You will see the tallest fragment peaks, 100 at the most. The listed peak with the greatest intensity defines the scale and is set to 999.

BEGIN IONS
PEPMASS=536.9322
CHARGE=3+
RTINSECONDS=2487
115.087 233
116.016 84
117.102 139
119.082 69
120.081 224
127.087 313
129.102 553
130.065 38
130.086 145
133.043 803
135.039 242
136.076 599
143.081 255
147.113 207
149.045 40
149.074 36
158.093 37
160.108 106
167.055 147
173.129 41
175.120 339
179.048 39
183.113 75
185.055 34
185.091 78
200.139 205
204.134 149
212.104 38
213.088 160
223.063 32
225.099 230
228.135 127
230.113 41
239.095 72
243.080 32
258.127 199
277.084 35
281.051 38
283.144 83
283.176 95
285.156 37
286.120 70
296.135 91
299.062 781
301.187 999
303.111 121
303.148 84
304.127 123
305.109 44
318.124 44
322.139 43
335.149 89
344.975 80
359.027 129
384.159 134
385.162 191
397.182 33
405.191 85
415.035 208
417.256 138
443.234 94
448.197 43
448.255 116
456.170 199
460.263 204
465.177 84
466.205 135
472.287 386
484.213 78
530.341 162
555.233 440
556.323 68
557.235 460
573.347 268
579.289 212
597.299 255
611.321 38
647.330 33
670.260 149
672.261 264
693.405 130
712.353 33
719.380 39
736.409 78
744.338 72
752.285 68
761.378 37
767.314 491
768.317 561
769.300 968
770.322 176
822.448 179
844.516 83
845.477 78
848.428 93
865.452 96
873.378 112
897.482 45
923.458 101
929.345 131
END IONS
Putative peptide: SHATSLM[Oxidation]EYINK[Carbamyl]R, probability 0.90
Modified residues: oxidation on M7 and carbamylation on K12
Calculated monoisotopic mass: 1607.7726 Da
Precursor mass error: +1.4 ppm
Share of listed intensity explained: 18%
Protein's organism: Dreissena polymorpha
Order taken from the database: N11-K12
Matched peaks: imm. Y 136.076, y(1)-NH3 158.093, y(1) 175.120, b(2) 225.099, b(3) 296.135, b(4) 397.182, y(3)-NH3 443.234, y(3) 460.263, b(5)-H2O 466.205, b(5) 484.213, y(4)-NH3 556.323, y(4) 573.347, b(6)-H2O 579.289, b(6) 597.299, y(5)-NH3 719.380, y(5) 736.409, b(7) 744.338, y(12)++ 761.378, y(6)-NH3 848.428, y(6) 865.452, b(8) 873.378

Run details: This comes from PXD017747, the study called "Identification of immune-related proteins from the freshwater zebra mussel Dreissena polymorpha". The origin of the sample is Dreissena polymorpha. The protease used was trypsin. MS/MS acquired on Q Exactive HF.